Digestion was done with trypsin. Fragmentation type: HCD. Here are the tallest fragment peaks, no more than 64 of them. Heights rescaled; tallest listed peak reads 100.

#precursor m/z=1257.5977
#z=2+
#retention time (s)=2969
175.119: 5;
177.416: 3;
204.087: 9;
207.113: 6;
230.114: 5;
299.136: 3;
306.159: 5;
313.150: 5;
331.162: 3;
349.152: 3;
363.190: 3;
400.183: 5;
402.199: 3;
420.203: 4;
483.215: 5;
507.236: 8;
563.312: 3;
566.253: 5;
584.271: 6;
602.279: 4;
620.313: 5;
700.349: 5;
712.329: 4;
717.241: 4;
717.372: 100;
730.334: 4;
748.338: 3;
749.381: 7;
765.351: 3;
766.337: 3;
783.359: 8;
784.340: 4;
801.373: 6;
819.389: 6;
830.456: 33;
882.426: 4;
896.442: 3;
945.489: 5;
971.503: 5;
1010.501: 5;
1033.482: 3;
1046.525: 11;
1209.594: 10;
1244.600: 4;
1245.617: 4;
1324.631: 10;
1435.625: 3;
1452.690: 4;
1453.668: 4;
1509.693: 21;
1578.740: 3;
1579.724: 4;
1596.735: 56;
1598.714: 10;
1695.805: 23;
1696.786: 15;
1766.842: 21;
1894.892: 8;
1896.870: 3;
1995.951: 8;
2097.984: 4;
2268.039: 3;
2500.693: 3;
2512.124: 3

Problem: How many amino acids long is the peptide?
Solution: 24 residues long.

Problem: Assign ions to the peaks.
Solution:
175.12: y1 +R
306.16: y2 +M
420.20: y3 +N
507.24: y4 +S
620.31: y5 +L
717.37: y6 +P
830.46: y7 +I
945.49: y8 +D
1046.53: y9 +T
1209.59: y10 +Y
1324.63: y11 +D
1452.69: y12 +Q
1509.69: y13 +G
1596.74: y14 +S
1695.81: y15 +V
1766.84: y16 +A
1995.95: y18 +TQ
230.11: b3 +GAT
819.39: b9
700.35: y6-NH3
1578.74: y14-H2O
1579.72: y14-NH3
2268.04: y21-NH3
299.14: b4-H2O
400.18: b5-H2O
602.28: b7-H2O
730.33: b8-H2O
801.37: b9-H2O
313.15: int. TTQ-H2O
331.16: int. TTQ
402.20: int. TTQA

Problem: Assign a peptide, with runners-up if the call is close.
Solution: GATSTTTQAVSGQDYTDIPLSNMR
How sure: 99%

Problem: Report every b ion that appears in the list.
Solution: b3 and b9.

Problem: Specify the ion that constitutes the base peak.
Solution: The peak at m/z 717.372 is assigned to y6, which represents the last 6 residues (PLSNMR), charge 1+.